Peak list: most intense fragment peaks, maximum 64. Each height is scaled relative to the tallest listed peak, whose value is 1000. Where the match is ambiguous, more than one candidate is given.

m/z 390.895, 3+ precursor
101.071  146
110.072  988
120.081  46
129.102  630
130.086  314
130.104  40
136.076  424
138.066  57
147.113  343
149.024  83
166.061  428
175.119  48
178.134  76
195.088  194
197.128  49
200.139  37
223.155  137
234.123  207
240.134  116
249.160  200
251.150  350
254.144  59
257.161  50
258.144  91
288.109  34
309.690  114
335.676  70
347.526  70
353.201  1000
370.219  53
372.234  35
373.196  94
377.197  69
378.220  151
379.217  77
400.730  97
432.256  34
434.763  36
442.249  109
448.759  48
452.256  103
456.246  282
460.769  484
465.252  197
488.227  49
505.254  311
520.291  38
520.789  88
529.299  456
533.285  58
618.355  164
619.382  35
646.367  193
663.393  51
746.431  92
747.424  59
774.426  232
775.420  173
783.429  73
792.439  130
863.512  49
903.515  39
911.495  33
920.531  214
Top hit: IHGGVRYLQK
Confidence in the match: very strong, 99%
Modifications: none
Formula: C53H87N17O13
Monoisotopic mass: 1169.6669 Da
Intensity explained: 57%
Backbone bonds with an ion: 6 of 9
Protein: Glycerol-3-phosphate dehydrogenase, mitochondrial (Gpd2, Q64521)
Location: 115-124
Organism: Mus musculus
Observed mass: 1169.663 Da
Termini: one end was not made by the enzyme
Order not shown by the fragments: G4-Y7
Ions assigned: 101.071 is Q immonium, 110.072 is H immonium, 129.102 is y1-18, 130.086 is y1-17, 130.104 is y1-18+i, 136.076 is Y immonium, 147.113 is y1, 223.155 is a2, 251.150 is b2, 257.161 is y2-18, 258.144 is y2-17, 353.201 is y9(3+), 370.219 is GGVR internal, 432.256 is y7(2+), 448.759 is b8(2+), 452.256 is y8-17(2+), 460.769 is y8(2+), 520.789 is y9-17(2+), 529.299 is y9(2+), 783.429 is b7, 863.512 is y7, 920.531 is y8

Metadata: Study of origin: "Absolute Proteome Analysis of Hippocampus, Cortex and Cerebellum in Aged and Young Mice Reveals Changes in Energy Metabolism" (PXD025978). Sample: Mus musculus. For digestion, trypsin was used. Tandem mass spectra were obtained on Q Exactive HF by means of HCD fragmentation.